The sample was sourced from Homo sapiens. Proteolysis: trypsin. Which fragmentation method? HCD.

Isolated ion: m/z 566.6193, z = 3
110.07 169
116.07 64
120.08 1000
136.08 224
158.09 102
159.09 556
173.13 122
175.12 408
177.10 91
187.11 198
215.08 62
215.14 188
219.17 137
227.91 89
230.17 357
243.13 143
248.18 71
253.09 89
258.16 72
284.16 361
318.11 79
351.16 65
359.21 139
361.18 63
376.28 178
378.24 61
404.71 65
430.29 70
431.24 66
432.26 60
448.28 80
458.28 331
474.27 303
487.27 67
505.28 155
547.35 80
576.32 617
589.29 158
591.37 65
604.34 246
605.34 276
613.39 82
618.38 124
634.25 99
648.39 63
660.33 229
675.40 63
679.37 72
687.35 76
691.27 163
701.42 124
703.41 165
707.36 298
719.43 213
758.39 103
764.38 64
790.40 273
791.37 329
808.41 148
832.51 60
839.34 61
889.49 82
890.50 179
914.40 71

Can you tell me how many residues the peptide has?
Residues: 14.

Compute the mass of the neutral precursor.
1696.836 Da, which is the difference m/z − 1.00728 multiplied by 3.

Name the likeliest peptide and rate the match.
(tmt)-SSTAMTVMADLGER (prob. 99%)

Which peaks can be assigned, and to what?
{"158.09": "y1-17", "175.12": "y1", "230.17": "intact tag", "318.11": "int. MAD", "361.18": "y3", "474.27": "y4", "487.27": "b3-18", "505.28": "b3", "576.32": "b4", "589.29": "y5", "660.33": "y6", "679.37": "a5", "707.36": "b5", "790.40": "b6-18", "791.37": "y7", "808.41": "b6"}

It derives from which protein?
1-acyl-sn-glycerol-3-phosphate acyltransferase beta (AGPAT2, O15120), residues 146 to 159.

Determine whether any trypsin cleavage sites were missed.
No missed cleavages.